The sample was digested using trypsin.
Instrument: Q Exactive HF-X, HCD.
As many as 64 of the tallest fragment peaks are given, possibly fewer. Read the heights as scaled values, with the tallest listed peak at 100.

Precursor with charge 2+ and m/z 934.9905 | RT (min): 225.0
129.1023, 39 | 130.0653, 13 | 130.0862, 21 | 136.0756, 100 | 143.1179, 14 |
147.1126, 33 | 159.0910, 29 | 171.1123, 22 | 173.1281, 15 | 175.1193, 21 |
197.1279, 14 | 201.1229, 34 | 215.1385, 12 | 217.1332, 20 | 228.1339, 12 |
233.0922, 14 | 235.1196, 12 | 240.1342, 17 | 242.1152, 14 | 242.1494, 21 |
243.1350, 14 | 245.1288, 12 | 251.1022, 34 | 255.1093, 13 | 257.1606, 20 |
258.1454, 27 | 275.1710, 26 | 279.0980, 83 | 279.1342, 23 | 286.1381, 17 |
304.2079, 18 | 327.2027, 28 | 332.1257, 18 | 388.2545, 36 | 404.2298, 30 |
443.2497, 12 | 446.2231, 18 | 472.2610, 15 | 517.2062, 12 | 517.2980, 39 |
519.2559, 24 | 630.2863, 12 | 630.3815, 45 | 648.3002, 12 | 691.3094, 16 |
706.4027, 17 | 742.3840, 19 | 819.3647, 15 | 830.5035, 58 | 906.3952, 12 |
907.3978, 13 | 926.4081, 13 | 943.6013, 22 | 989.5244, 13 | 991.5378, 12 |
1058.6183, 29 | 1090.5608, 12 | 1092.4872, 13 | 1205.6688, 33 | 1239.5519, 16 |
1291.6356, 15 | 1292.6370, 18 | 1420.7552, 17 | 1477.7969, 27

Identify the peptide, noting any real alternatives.
1) YDLGGGTFDISILEIQK [99%]

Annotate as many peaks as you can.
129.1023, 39 y1-18 | 130.0653, 13 unassigned | 130.0862, 21 y1-17 | 136.0756, 100 immonium Y | 143.1179, 14 internal LG-28 |
147.1126, 33 y1 | 159.0910, 29 unassigned | 171.1123, 22 internal LG | 173.1281, 15 internal IS-28 | 175.1193, 21 unassigned |
197.1279, 14 unassigned | 201.1229, 34 internal IS | 215.1385, 12 internal LE-28 | 217.1332, 20 unassigned | 228.1339, 12 internal LGG |
233.0922, 14 unassigned | 235.1196, 12 unassigned | 240.1342, 17 unassigned | 242.1152, 14 unassigned | 242.1494, 21 internal IQ |
243.1350, 14 internal LE | 245.1288, 12 unassigned | 251.1022, 34 a2 | 255.1093, 13 unassigned | 257.1606, 20 y2-18 |
258.1454, 27 y2-17 | 275.1710, 26 y2 | 279.0980, 83 b2 | 279.1342, 23 unassigned | 286.1381, 17 internal DLG |
304.2079, 18 unassigned | 327.2027, 28 unassigned | 332.1257, 18 unassigned | 388.2545, 36 y3 | 404.2298, 30 unassigned |
443.2497, 12 internal SILE | 446.2231, 18 unassigned | 472.2610, 15 unassigned | 517.2062, 12 unassigned | 517.2980, 39 y4 |
519.2559, 24 unassigned | 630.2863, 12 unassigned | 630.3815, 45 y5 | 648.3002, 12 unassigned | 691.3094, 16 unassigned |
706.4027, 17 unassigned | 742.3840, 19 unassigned | 819.3647, 15 unassigned | 830.5035, 58 y7 | 906.3952, 12 unassigned |
907.3978, 13 unassigned | 926.4081, 13 unassigned | 943.6013, 22 unassigned | 989.5244, 13 unassigned | 991.5378, 12 unassigned |
1058.6183, 29 y9 | 1090.5608, 12 unassigned | 1092.4872, 13 unassigned | 1205.6688, 33 y10 | 1239.5519, 16 unassigned |
1291.6356, 15 unassigned | 1292.6370, 18 unassigned | 1420.7552, 17 y13 | 1477.7969, 27 y14

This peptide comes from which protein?
Stress-70 protein, mitochondrial (Hspa9, P38647, Mus musculus), residues 243 to 259 (shared; other genes: 1).

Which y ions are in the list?
y1, y2, y3, y4, y5, y7, y9, y10, y13 and y14.

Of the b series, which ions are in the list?
b2.

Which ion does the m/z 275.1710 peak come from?
For m/z 275.1710, the assignment is y2: the last 2 residues (QK), charge 1+.